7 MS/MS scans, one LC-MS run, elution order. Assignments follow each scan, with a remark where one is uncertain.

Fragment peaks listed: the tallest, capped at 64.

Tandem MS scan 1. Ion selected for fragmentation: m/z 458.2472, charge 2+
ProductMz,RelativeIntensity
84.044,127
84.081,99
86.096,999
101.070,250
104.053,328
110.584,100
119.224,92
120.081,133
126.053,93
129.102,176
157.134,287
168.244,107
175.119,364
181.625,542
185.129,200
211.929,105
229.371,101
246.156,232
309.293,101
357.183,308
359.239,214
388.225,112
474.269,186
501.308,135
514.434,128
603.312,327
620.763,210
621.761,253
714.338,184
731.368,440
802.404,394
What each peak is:
- imm(E-H2O), 84.044
- imm(L/I), 86.096
- imm(Q), 101.070
- a2, 157.134
- y1, 175.119
- b2, 185.129
- y2, 246.156
- y6-H2O++, 357.183
- y3, 359.239
- y4, 474.269
- y5, 603.312
- y6-NH3, 714.338
- y6, 731.368
- y7, 802.404
Best match: LAQEDIAR
Confidence in the match: firm
Cleavages seen: 7 of 7

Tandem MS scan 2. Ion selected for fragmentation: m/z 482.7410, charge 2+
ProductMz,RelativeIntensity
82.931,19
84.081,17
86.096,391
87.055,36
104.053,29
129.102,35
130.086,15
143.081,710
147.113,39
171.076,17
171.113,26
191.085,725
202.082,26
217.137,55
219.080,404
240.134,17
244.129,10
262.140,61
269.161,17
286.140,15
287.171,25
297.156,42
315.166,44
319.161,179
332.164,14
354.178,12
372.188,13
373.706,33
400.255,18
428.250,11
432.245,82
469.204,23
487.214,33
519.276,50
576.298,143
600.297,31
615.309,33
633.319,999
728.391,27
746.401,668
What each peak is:
- imm(K-NH3), 84.081
- imm(L/I), 86.096
- imm(M), 104.053
- y1-H2O, 129.102
- y1-NH3, 130.086
- y1, 147.113
- internal-IG, 171.113
- a2, 191.085
- internal-GGS, 202.082
- b2, 219.080
- y2-H2O, 244.129
- y2, 262.140
- internal-LGD, 286.140
- internal-IGGS, 315.166
- y3, 319.161
- b3, 332.164
- y8++, 373.706
- y4, 432.245
- y5, 519.276
- y6, 576.298
- y7-H2O, 615.309
- y7, 633.319
- y8-H2O, 728.391
- y8, 746.401
Best match: SMIGGSLGDK
Confidence in the match: firm
Cleavages seen: 8 of 9

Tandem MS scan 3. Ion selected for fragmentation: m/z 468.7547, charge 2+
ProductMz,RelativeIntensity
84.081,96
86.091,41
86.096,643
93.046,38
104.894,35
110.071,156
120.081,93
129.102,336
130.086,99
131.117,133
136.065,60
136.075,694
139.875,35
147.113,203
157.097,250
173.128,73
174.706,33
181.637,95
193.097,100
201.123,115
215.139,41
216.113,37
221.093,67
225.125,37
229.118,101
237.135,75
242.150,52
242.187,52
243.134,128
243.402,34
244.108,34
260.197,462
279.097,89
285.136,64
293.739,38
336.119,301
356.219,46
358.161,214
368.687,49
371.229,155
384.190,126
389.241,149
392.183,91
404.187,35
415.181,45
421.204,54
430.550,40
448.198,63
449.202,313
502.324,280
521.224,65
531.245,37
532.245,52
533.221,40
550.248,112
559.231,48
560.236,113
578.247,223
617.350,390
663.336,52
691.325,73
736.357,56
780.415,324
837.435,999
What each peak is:
- imm(K-NH3), 84.081
- imm(L/I), 86.096
- a2, 129.102
- y1-NH3, 130.086
- imm(Y), 136.075
- y1, 147.113
- b2, 157.097
- internal-GY-CO, 193.097
- internal-DL-CO, 201.123
- internal-LE-CO, 215.139
- internal-GY, 221.093
- internal-LE-H2O, 225.125
- internal-DL, 229.118
- y2-H2O, 242.187
- internal-LE, 243.134
- y2, 260.197
- internal-YD, 279.097
- internal-GYD, 336.119
- internal-LEL, 356.219
- internal-DLE, 358.161
- y3-H2O, 371.229
- y3, 389.241
- internal-YDL, 392.183
- internal-GYDL, 449.202
- y4, 502.324
- internal-YDLE, 521.224
- y5, 617.350
- y6, 780.415
- y7, 837.435
Best match: VGYDLELK
Confidence in the match: firm
Cleavages seen: 7 of 7

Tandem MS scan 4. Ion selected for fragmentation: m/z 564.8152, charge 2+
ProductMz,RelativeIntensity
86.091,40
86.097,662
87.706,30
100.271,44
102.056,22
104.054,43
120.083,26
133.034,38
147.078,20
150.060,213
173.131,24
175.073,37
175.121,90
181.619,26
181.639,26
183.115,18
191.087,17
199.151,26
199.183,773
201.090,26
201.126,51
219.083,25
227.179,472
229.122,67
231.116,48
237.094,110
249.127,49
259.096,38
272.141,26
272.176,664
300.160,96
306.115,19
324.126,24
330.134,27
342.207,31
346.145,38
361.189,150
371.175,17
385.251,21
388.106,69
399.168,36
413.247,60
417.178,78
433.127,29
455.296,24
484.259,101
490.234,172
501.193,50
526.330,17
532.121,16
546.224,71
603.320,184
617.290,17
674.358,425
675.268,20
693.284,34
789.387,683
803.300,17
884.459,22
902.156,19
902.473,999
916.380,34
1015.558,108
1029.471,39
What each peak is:
- imm(L/I), 86.097
- imm(E), 102.056
- y1, 175.121
- a2, 199.183
- internal-LD-CO, 201.126
- b2, 227.179
- internal-LD, 229.122
- internal-LDA, 300.160
- internal-LLD, 342.207
- y3, 361.189
- internal-LLDA, 413.247
- b4, 455.296
- y4, 490.234
- b5, 526.330
- y5, 603.320
- y6, 674.358
- y7, 789.387
- y8-H2O, 884.459
- y8, 902.473
- y9, 1015.558
Best match: LLLDAIEGER
Confidence in the match: firm
Cleavages seen: 8 of 9

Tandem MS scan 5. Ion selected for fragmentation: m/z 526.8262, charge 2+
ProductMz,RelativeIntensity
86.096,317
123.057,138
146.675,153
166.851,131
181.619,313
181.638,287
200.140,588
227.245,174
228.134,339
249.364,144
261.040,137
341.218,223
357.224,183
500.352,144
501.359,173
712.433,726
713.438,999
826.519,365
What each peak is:
- imm(L/I), 86.096
- a2, 200.140
- b2, 228.134
- b3, 341.218
- y4, 500.352
- y6, 712.433
Best match: NLLPDIVIR
Confidence in the match: tentative
Close rivals: NLLPDLVIR, tentative

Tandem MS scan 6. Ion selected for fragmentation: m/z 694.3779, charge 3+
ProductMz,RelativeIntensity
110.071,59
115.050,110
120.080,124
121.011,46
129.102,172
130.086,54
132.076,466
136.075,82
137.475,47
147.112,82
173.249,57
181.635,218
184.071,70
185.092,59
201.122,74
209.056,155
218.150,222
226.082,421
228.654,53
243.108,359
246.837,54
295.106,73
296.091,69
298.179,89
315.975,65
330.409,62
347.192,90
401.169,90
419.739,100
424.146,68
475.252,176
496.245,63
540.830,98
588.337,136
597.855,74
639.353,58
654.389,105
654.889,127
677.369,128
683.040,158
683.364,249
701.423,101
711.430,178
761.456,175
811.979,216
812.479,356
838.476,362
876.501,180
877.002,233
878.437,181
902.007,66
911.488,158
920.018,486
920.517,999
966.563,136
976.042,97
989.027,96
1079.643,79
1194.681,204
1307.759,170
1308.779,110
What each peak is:
- imm(H), 110.071
- y1-H2O, 129.102
- y1-NH3, 130.086
- y1, 147.112
- y2-NH3, 201.122
- y2, 218.150
- b2-NH3, 226.082
- b2, 243.108
- y3, 347.192
- y7++, 419.739
- y4, 475.252
- y5, 588.337
- y10++, 597.855
- y11++, 654.389
- y11++ 13C, 654.889
- y6, 701.423
- y13++, 761.456
- y14++, 811.979
- y14++ 13C, 812.479
- y7, 838.476
- y15++, 876.501
- y15++ 13C, 877.002
- y16-NH3++, 911.488
- y16++, 920.018
- y16++ 13C, 920.517
- y8, 966.563
- y9, 1079.643
- y10, 1194.681
- y11, 1307.759
Best match: NQSETTLLDLKHLLQEAK
Confidence in the match: firm
Cleavages seen: 15 of 17

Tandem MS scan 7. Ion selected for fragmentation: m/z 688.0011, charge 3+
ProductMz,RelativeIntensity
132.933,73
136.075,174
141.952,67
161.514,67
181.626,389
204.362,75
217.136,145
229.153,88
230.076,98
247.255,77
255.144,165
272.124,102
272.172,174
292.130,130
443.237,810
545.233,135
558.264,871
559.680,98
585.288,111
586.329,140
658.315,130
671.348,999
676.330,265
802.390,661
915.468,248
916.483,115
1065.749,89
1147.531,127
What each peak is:
- imm(Y), 136.075
- internal-ND, 230.076
- y2-NH3, 255.144
- b3, 272.124
- y2, 272.172
- internal-YQ, 292.130
- y4, 443.237
- b5-H2O, 545.233
- y5, 558.264
- b6-H2O, 658.315
- y6, 671.348
- b6, 676.330
- y7, 802.390
- y8, 915.468
- b10, 1147.531
Best match: EAAYQIINDELMLDGNPR
Confidence in the match: good
Cleavages seen: 8 of 17

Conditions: Sample from Arabidopsis thaliana. Immunoprecipitation of tagged DCS proteins, on-bead Lys-C/trypsin digestion, StageTip cleanup; Easy-nLC 1200 with a 35 cm C18 column, 75 min gradient; Orbitrap Eclipse DDA with HCD fragmentation and ion-trap MS2. Conditions of this sample: genotype: DCS2 overexpression (YFP tag); treatment: immunoprecipitation bait DCS2 (YFP tag). The protease here was trypsin. Acquired with HCD fragmentation.